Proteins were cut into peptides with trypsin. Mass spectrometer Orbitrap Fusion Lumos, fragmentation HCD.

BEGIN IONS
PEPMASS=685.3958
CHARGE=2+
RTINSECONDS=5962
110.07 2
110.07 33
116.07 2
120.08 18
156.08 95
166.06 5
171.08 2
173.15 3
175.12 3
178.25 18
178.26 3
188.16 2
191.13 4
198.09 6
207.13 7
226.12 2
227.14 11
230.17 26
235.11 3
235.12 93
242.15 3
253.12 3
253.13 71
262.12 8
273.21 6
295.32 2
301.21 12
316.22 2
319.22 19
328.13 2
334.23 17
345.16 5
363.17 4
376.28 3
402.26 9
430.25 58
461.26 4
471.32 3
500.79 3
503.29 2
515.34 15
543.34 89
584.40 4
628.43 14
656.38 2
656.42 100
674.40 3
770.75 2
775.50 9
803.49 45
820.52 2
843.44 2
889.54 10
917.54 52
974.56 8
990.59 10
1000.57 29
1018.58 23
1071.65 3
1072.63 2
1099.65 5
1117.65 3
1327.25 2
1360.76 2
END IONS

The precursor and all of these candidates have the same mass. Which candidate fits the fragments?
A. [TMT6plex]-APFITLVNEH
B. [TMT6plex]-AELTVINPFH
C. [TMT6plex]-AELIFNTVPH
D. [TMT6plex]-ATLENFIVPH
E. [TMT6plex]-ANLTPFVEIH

C fits best. b and y ions matched in the spectrum: 2 for A, 4 for B, 10 for C, 7 for D and 2 for E.

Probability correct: 99%
Marked peaks:
- 110.07: immonium H
- 120.08: immonium F
- 156.08: y1
- 230.17: whole tag
- 235.12: y2-H2O
- 253.13: y2
- 262.12: internal FN
- 273.21: a1
- 301.21: b1
- 345.16: internal FNT-H2O
- 363.17: internal FNT
- 402.26: a2
- 430.25: b2
- 515.34: a3
- 543.34: b3
- 628.43: a4
- 656.42: b4
- 775.50: a5
- 803.49: b5
- 889.54: a6
- 917.54: b6
- 990.59: a7
- 1000.57: b7-H2O
- 1018.58: b7
- 1099.65: b8-H2O
- 1117.65: b8